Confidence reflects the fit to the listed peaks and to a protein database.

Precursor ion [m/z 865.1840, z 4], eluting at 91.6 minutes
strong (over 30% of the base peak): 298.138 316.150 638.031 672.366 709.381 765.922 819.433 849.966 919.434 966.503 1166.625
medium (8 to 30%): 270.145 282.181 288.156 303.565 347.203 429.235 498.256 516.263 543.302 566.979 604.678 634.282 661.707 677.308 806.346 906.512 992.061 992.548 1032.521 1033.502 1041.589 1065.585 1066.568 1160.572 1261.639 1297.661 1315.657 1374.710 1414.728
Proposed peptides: no reliable match
Observed mass: 3456.707 Da

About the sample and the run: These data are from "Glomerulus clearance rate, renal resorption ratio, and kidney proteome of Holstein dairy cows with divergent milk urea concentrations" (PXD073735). In terms of species, the sample is from Bos taurus. Recorded for this sample: strain: German Holstein; material: kidney cortex and medulla; medium: total mixed ration, 15% crude protein. Protease used: trypsin. Spectrometer: Q Exactive HF.